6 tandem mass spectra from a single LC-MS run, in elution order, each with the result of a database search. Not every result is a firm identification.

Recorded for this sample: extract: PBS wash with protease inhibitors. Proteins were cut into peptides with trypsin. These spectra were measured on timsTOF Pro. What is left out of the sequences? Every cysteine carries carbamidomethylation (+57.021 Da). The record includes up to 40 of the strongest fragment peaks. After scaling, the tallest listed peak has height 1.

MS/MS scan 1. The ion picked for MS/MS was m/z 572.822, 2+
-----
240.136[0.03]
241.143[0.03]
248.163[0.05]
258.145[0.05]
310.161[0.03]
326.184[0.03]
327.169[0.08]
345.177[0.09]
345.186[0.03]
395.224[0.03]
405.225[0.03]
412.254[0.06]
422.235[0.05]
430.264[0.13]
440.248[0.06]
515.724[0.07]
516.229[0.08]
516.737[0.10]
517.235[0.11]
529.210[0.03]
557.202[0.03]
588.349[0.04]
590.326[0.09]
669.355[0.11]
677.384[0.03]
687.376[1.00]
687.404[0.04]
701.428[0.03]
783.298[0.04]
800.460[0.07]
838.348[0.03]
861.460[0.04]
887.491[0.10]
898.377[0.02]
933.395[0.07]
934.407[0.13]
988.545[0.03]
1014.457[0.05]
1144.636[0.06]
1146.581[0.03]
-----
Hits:
- K[Formyl]TSIPSSLQR	toss-up, 45%
- [Formyl]-KTSIPSSLQR	toss-up, 45%
Same sequence; the site is what is uncertain.
Neutral mass: 1143.629 Da
Fragment ions, assuming the first:
  240.136 b2-H2O
  258.145 b2
  327.169 b3-H2O
  345.177 b3
  440.248 b4-H2O
  590.326 y5
  687.376 y6
  800.460 y7
  887.491 y8
  988.545 y9
  1144.636 precursor

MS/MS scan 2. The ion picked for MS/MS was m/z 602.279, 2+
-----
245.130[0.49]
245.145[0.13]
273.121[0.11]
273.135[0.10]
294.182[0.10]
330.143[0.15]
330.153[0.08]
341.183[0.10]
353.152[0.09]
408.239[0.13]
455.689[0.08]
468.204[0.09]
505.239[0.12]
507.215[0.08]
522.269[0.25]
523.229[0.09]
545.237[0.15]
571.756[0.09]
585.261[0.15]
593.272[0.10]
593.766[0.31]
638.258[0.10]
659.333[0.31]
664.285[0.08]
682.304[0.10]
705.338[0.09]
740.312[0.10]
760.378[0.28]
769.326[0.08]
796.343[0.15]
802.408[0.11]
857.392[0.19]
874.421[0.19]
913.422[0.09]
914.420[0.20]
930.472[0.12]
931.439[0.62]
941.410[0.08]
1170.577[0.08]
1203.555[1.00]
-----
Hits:
- [Formyl]-PFGNTHNNFK	very likely, 90%
Neutral mass: 1202.543 Da | Residues the ladder does not order: P1-F2, F9-K10
Fragment ions:
  245.130 a2
  273.121 b2
  294.182 y2
  330.143 b3
  455.689 b8²⁺
  505.239 y4-NH3
  522.269 y4
  545.237 b5
  593.272 precursor-H2O²⁺
  593.766 precursor-NH3²⁺
  659.333 y5
  664.285 b6-H2O
  682.304 b6
  760.378 y6
  796.343 b7
  857.392 y7-NH3
  874.421 y7
  913.422 y8-H2O
  914.420 y8-NH3
  931.439 y8
  1203.555 precursor

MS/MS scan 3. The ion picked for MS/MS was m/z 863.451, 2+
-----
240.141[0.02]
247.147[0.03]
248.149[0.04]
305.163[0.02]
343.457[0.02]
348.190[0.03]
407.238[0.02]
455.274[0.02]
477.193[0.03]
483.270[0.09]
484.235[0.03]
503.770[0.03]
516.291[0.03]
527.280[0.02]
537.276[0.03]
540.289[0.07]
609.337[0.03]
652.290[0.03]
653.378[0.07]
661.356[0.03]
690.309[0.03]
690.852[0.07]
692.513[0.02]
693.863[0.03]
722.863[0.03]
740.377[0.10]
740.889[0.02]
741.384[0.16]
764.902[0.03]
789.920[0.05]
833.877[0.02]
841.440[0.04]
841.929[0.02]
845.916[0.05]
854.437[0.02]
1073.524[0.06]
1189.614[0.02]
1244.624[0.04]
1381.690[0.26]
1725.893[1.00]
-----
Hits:
- FVVHGLTTGE[Methyl]SYVFR	long shot, 35%
- other	likely, 65%
Neutral mass: 1724.887 Da
Fragment ions:
  247.147 b2
  305.163 y2-NH3
  407.238 int. VHGL
  455.274 a4
  483.270 b4
  537.276 y9²⁺
  540.289 b5
  653.378 b6
  690.852 y12²⁺
  693.863 b13-H2O²⁺
  740.377 y13²⁺
  789.920 y14²⁺
  854.437 precursor-H2O²⁺
  1073.524 y9
  1725.893 precursor

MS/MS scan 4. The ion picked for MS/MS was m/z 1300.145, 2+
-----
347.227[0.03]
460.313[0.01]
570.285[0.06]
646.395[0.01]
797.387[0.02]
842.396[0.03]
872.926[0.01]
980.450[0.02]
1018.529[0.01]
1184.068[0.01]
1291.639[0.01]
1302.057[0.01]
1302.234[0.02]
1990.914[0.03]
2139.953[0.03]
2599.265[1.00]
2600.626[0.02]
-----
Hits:
- [Formyl]-VNLNTGQSPGVKDQDYTFM[Oxidation]ILSK	long shot, 35%
- other	likely, 65%
Neutral mass: 2598.275 Da
Fragment ions:
  347.227 y3
  460.313 y4
  570.285 b5
  842.396 b8
  1018.529 y8
  2139.953 b19
  2599.265 precursor

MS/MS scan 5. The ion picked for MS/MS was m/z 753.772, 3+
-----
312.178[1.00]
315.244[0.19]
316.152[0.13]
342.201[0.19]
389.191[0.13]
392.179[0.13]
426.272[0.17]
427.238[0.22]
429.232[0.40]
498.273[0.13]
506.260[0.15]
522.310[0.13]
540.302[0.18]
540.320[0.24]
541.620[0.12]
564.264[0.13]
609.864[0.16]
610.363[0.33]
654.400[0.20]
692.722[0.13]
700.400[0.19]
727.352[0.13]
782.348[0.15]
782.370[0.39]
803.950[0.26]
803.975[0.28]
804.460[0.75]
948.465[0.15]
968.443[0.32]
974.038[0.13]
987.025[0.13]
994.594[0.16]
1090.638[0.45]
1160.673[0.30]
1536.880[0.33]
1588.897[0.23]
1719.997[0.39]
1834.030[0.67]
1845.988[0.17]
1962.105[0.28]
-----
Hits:
- LALQNIGSMVK[Methyl]PGGILIIDHR	long shot, 25%
- other	likely, 75%
Neutral mass: 2258.294 Da
Fragment ions:
  312.178 y2
  342.201 int. IID
  426.272 b4
  522.310 b5-H2O
  540.320 b5
  803.950 y15²⁺
  803.975 b16²⁺
  1090.638 y10
  1588.897 b16-H2O
  1719.997 b17
  1834.030 y17
  1962.105 y18

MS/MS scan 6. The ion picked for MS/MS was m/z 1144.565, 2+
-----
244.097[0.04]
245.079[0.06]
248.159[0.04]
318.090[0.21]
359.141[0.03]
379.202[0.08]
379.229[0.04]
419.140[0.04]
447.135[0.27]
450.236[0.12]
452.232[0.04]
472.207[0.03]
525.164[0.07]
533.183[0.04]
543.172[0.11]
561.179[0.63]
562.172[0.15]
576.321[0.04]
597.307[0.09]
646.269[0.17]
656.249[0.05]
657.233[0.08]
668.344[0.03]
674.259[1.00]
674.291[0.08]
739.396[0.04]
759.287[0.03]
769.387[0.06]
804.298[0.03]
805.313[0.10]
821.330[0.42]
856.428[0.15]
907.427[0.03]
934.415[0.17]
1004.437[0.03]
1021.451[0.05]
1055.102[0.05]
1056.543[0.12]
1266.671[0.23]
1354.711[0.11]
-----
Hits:
- SN[Deamidated]DENIFLSPISISTAFAMTK as its M+1 isotope	very likely, 90%
Neutral mass: 2287.115 Da (M+1 peak) | Residues the ladder does not order: S1-D3, P10-I11, S12-I13, T20-K21
Fragment ions:
  245.079 int. DE
  248.159 y2
  318.090 b3
  379.202 y3
  419.140 a4
  447.135 b4
  450.236 y4
  472.207 int. DENI
  533.183 a5
  543.172 b5-H2O
  561.179 b5
  576.321 y11-H2O²⁺
  597.307 y5
  646.269 a6
  656.249 b6-H2O
  657.233 b6-NH3
  668.344 y6
  674.259 b6
  769.387 y7
  804.298 b7-NH3
  821.330 b7
  856.428 y8
  934.415 b8
  1004.437 b9-NH3
  1021.451 b9
  1056.543 y10
  1266.671 y12